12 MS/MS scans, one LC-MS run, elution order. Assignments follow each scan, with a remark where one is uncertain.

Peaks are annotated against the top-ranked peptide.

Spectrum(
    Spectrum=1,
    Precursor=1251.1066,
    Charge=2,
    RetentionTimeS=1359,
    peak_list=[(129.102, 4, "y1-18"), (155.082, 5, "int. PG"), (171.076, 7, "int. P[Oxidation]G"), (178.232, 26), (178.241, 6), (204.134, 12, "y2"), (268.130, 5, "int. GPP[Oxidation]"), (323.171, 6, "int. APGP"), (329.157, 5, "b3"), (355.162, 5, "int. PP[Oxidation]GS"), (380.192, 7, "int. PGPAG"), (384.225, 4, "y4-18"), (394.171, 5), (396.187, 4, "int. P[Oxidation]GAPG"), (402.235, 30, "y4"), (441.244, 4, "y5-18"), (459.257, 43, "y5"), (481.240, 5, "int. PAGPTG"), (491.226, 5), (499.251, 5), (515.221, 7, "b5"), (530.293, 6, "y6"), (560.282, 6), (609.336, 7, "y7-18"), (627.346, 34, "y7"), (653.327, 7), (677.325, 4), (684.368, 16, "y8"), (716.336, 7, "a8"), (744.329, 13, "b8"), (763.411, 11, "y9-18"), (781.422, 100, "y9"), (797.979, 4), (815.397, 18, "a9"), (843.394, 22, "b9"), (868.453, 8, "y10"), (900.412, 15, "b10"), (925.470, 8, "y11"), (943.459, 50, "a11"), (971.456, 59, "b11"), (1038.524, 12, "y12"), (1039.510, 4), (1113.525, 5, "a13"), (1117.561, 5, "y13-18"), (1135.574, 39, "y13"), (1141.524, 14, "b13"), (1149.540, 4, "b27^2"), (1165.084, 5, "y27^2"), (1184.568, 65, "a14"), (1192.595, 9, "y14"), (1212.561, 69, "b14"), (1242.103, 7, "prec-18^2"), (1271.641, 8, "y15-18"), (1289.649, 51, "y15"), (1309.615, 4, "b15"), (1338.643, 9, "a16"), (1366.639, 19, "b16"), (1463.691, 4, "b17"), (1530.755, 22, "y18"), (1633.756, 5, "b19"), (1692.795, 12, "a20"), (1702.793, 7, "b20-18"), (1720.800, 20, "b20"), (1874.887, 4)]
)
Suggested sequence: GDRGETGAVGAP[Oxidation]GAPGPP[Oxidation]GSPGPAGPTGK
How sure: likely, 75%
Also possible: n/a

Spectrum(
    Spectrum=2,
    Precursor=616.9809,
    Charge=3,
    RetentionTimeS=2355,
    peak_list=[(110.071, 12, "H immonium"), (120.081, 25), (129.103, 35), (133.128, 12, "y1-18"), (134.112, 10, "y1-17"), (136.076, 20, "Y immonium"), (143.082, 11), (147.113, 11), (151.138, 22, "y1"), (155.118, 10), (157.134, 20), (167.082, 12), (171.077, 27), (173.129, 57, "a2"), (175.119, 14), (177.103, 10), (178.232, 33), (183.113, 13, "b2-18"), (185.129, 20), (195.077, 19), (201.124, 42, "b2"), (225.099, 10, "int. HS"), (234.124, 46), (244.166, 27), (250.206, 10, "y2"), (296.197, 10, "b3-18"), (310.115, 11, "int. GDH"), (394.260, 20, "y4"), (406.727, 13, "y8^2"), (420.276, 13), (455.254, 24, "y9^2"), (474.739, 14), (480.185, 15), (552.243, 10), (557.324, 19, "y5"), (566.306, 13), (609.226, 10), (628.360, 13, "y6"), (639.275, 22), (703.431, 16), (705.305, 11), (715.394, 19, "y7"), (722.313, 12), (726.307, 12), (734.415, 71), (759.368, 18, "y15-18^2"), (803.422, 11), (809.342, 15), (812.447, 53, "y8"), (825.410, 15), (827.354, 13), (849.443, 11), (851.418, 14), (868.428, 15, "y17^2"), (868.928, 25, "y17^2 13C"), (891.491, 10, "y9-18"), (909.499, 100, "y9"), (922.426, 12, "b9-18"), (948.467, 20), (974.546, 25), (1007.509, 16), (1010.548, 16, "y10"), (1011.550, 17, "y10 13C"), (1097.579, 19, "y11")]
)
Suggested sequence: LSLEGDHSTPPSAYGSVK[Label:2H(4)]
How sure: near certain, 99%
Also possible: n/a
PTMs: a SILAC label on K18 | Error: +0.3 ppm | Explained intensity: 48% | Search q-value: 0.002

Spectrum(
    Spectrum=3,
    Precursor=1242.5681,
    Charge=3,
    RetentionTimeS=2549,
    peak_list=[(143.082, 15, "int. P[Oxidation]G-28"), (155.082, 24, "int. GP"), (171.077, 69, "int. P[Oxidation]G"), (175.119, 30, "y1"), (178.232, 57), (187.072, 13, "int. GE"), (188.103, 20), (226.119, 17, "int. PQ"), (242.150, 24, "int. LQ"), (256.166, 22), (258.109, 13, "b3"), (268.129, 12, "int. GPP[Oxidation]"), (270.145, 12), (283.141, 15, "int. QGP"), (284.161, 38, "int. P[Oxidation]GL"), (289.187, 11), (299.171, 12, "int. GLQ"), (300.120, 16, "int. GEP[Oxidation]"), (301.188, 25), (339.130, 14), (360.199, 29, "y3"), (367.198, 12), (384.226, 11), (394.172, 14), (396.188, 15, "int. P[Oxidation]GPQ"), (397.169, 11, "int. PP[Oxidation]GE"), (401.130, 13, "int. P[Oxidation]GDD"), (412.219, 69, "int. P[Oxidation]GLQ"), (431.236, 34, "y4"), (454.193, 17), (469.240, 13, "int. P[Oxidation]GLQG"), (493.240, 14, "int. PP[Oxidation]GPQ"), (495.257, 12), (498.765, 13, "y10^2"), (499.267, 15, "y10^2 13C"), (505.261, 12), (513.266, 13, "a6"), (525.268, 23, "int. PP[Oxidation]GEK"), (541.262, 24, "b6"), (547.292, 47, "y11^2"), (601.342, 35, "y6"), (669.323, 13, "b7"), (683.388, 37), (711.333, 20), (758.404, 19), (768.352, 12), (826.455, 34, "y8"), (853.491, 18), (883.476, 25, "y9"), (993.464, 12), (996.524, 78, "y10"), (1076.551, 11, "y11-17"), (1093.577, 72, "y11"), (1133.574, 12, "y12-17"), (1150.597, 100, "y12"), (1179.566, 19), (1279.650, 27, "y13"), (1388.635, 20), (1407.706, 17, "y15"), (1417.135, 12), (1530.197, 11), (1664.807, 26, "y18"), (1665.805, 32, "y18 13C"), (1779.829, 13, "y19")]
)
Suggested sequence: AGEP[Oxidation]GLQGPAGPP[Oxidation]GEKGEP[Oxidation]GDDGP[Oxidation]SGAEGPP[Oxidation]GPQGLAGQR
How sure: long shot, 25%
Also possible: n/a

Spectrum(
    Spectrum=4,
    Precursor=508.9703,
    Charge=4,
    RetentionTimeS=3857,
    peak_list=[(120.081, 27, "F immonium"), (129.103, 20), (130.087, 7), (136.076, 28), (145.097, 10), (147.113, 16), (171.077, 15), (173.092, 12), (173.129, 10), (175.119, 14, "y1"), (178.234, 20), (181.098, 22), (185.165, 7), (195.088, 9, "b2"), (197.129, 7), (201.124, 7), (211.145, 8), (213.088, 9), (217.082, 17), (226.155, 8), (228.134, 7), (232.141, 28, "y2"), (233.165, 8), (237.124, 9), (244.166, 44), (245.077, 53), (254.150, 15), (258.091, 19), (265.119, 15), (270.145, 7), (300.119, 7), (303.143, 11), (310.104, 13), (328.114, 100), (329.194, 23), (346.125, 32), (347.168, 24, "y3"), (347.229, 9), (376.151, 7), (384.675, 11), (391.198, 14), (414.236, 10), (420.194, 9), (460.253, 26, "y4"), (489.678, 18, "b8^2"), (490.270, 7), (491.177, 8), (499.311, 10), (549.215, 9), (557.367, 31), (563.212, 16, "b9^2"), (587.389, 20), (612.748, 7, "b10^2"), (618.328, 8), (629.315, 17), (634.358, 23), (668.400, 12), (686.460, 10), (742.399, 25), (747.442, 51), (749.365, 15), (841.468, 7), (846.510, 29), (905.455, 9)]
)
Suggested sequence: GHGEDH[Carbamidomethyl]C[Carbamidomethyl]QFVDSFLDGR
How sure: toss-up, 45%
Also possible: [Carbamidomethyl]-GHGEDHC[Carbamidomethyl]QFVDSFLDGR (long shot, 10%); GHGE[Carbamidomethyl]DHC[Carbamidomethyl]QFVDSFLDGR (long shot, 10%); GHGED[Carbamidomethyl]HC[Carbamidomethyl]QFVDSFLDGR (long shot, 5%)
Localization is not certain.

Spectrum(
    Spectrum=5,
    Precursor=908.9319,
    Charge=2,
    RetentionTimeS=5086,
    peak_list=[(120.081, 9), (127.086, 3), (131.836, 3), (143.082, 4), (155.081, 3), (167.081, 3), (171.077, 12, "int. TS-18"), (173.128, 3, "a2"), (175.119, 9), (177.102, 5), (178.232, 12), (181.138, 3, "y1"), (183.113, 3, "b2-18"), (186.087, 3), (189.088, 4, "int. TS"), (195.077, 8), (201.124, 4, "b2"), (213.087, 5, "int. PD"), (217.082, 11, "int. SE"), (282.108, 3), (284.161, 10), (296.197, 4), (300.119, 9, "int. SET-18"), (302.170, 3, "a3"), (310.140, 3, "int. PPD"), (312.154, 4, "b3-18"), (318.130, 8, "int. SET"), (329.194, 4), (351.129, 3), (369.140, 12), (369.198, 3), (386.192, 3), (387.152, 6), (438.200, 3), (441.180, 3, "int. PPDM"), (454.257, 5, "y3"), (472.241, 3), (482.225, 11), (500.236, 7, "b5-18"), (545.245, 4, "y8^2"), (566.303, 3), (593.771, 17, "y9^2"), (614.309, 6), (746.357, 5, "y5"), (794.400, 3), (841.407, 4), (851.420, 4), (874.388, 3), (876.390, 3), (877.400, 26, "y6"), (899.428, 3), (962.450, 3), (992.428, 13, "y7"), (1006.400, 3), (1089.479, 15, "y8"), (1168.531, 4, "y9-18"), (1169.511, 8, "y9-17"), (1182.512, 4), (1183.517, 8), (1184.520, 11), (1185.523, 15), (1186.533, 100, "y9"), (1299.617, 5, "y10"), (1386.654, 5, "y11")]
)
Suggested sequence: ISETSLPPDMYEC[Carbamidomethyl]LR[Label:13C(6)]
How sure: near certain, 99%
Also possible: n/a
PTMs: carbamidomethylation on C13 and a heavy SILAC label on R15 | Error: +0.8 ppm | Explained intensity: 59% | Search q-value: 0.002

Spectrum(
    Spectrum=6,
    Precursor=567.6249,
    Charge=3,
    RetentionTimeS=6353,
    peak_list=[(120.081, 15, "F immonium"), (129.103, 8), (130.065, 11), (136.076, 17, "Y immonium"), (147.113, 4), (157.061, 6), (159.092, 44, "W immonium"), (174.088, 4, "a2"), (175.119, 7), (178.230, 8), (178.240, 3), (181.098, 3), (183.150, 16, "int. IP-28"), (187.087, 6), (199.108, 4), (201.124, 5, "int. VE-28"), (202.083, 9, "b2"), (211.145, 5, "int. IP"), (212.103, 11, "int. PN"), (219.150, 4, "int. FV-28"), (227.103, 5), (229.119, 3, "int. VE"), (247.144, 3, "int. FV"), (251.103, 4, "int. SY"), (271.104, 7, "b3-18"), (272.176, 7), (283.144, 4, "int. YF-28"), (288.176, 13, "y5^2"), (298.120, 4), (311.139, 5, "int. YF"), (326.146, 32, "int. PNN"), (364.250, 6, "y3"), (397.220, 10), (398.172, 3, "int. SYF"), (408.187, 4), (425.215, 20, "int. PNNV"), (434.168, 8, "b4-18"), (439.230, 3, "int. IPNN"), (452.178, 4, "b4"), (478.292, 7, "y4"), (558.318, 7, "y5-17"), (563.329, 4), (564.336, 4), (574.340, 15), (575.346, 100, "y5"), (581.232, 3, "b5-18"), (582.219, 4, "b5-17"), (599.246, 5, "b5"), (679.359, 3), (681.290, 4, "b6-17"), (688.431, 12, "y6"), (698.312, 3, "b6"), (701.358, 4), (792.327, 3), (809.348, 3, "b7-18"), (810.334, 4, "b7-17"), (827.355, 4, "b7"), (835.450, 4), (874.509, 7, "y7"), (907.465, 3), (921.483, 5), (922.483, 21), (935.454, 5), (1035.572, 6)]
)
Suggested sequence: NSSYFVEWIPNNVK[Label:2H(4)]
How sure: near certain, 99%
Also possible: n/a
PTMs: a SILAC label on K14 | Error: +1.2 ppm | Explained intensity: 71% | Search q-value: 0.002

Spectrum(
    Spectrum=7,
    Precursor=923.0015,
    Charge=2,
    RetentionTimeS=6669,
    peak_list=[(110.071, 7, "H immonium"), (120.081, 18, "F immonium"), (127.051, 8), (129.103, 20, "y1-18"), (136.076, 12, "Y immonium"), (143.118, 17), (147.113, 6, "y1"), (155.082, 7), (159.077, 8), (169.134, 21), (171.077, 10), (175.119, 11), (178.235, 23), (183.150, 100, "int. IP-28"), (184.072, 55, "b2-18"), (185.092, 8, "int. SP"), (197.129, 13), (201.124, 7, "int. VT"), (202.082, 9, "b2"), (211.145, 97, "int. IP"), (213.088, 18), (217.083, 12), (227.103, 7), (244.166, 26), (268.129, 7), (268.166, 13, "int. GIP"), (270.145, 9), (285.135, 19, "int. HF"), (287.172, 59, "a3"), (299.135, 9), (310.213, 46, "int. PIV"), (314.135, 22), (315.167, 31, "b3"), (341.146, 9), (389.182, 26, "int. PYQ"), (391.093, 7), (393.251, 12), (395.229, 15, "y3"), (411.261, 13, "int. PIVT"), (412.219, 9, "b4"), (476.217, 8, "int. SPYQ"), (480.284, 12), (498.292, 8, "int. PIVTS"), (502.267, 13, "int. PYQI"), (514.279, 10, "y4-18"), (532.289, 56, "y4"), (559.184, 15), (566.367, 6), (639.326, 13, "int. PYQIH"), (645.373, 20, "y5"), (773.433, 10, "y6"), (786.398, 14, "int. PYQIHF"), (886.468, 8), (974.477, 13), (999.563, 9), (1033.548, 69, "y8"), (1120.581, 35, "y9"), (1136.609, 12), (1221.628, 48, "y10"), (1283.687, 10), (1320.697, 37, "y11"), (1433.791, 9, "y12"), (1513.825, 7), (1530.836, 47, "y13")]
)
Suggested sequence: [Carbamyl]-TGIPIVTSPYQIHFTK
How sure: very likely, 85%
Also possible: n/a
PTMs: carbamylation on the N-terminus | Error: +2.8 ppm | Explained intensity: 74% | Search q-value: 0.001

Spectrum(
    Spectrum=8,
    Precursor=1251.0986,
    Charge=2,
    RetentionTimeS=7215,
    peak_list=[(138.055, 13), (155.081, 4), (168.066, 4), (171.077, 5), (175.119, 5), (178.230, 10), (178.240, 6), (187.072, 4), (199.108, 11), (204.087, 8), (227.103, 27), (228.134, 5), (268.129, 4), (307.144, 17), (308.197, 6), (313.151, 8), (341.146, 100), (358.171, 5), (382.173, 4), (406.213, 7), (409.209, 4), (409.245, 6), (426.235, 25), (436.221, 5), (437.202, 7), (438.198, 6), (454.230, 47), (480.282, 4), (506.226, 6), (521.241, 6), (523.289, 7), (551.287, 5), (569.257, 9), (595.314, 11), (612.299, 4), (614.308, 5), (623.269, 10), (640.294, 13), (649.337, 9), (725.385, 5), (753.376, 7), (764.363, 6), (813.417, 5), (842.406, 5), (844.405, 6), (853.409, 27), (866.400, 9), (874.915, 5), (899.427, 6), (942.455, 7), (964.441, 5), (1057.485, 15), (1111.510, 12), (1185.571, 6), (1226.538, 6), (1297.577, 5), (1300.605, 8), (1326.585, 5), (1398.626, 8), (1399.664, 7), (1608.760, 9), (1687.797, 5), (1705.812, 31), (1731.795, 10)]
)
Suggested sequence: unidentified

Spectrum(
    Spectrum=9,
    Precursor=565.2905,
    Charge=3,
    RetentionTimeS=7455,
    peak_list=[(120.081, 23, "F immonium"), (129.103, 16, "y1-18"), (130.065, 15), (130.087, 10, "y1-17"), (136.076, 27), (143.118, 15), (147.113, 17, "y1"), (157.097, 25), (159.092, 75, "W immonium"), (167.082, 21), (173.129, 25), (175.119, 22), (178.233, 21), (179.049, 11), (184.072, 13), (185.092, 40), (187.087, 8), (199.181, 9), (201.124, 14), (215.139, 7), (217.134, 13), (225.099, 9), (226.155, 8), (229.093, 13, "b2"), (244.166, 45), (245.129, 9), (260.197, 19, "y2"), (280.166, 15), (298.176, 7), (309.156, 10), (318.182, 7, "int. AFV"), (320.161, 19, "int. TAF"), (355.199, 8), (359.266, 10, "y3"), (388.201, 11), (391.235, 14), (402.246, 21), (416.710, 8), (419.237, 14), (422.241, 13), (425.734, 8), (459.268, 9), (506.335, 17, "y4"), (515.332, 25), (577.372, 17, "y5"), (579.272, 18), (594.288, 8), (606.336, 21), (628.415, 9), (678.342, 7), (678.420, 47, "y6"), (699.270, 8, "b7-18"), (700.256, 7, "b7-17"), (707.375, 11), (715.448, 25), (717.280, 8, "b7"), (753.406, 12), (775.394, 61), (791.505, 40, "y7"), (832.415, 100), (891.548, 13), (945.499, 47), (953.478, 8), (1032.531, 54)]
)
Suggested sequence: [Carbamidomethyl]-GNSEGNTWLTAFVLK
How sure: likely, 70%
Also possible: n/a

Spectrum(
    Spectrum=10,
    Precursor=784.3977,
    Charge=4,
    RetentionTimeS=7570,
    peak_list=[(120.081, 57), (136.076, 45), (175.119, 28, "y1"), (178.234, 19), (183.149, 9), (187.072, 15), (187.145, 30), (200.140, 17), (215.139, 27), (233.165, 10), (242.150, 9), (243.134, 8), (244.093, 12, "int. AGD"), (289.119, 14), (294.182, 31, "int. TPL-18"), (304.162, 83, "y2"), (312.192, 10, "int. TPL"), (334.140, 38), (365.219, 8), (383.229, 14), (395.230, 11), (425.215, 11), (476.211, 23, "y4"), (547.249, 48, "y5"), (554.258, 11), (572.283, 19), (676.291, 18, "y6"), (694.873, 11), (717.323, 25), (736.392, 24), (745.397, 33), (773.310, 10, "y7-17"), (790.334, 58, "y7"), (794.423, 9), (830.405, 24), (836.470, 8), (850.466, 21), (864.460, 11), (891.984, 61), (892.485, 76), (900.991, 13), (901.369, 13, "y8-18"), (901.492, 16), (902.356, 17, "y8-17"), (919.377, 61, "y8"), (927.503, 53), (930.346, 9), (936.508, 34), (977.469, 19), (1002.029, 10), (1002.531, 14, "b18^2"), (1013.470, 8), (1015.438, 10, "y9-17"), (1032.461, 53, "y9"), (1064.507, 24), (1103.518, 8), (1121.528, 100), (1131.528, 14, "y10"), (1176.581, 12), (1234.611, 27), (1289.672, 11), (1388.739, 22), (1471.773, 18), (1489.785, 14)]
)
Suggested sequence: SILQ[Deamidated]M[Oxidation]SLDHHIVTPLTSLVIENEAGDER
How sure: toss-up, 55%
Also possible: SILQ[Deamidated]MSLDHHIVTP[Oxidation]LTSLVIENEAGDER (long shot, 15%)
Localization is not certain.

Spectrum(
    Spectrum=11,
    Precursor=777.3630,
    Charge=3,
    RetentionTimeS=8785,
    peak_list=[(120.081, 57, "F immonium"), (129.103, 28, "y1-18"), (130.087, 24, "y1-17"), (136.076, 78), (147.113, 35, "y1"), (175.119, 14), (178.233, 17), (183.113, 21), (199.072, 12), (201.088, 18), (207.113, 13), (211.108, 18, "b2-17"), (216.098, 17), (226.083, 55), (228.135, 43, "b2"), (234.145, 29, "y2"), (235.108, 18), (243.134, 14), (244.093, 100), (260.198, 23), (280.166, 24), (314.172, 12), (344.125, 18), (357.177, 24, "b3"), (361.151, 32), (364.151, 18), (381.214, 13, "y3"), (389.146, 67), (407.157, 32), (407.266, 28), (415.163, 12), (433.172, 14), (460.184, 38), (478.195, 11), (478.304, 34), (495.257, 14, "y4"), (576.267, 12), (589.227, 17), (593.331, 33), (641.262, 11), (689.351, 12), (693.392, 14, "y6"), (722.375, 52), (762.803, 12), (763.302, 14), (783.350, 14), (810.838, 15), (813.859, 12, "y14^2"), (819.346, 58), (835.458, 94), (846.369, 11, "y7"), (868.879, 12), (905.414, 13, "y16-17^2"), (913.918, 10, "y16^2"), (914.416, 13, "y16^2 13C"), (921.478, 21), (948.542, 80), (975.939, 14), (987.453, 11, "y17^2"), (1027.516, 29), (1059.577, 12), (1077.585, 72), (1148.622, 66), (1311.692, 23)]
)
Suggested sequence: INEFSISSFC[Carbamidomethyl]TVVDVVNFSK with a calcium ion in place of two protons (+37.947 Da); the site is not settled
How sure: very likely, 90%
Also possible: n/a

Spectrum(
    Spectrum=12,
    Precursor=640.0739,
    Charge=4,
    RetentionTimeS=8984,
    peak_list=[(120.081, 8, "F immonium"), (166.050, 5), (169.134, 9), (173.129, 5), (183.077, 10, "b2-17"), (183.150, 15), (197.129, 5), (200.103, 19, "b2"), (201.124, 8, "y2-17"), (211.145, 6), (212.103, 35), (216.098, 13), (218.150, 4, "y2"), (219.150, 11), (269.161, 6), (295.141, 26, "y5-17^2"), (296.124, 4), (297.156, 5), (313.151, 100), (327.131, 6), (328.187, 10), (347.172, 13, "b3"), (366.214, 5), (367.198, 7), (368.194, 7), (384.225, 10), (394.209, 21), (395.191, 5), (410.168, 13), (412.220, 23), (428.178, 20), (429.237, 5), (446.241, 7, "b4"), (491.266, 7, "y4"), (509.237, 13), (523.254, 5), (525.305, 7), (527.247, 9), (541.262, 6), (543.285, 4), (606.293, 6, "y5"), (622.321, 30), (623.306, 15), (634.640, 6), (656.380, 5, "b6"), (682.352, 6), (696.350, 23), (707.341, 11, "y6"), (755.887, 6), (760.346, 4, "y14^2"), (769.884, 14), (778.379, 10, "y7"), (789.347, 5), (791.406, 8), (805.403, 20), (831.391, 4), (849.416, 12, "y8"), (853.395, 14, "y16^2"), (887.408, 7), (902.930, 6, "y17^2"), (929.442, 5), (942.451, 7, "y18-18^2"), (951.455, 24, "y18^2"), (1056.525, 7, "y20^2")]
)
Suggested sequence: AQFVPLPVSVSVEFAVAATDC[Carbamidomethyl]IAK with a calcium ion in place of two protons (+37.947 Da) (unlocalised)
How sure: very likely, 90%
Also possible: n/a

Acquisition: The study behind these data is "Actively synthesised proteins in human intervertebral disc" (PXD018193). Sample source (organism): Homo sapiens. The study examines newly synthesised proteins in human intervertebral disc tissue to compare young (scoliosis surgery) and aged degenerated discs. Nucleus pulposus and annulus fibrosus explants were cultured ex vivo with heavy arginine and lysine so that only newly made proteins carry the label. Enzyme used for proteolysis: trypsin. Fragmentation: HCD; instrument: Orbitrap Fusion Lumos.